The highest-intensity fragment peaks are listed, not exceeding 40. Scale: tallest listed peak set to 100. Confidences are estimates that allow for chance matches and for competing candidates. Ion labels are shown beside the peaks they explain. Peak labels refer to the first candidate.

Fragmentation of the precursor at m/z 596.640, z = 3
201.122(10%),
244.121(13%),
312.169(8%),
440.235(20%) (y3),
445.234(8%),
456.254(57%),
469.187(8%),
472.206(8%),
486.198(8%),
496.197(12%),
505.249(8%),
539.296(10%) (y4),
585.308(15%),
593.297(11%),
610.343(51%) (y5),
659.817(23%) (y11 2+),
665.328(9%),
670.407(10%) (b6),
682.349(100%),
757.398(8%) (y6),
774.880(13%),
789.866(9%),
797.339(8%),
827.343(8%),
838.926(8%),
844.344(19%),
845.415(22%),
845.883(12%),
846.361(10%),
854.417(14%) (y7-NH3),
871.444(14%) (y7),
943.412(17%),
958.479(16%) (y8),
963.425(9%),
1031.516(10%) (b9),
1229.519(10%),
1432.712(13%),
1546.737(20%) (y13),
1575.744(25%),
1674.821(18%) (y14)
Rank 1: IKDLLSC(+57.02)SNFAVQHR
Conf.: 99%
Also possible: none found
Mods: carbamidomethylation on C7
Matched intensity: 32%
Backbone bonds with an ion: 10 of 14
Protein match: Matrilin-2 (Matn2, O08746)
Protein positions: 869-883
Observed mass: 1786.898 Da

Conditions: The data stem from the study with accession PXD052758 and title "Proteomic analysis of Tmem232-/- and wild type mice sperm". Species of origin: Mus musculus. Recorded for this sample: material: sperm from caudal epididymis; time: 8 weeks old; multiplexed genotypes: Tmem232 knockout and wild type. Proteolytic enzyme: trypsin. MS/MS acquired on timsTOF Pro. Multiply charged fragments may be listed at their singly charged m/z, since the data were charge-deconvoluted.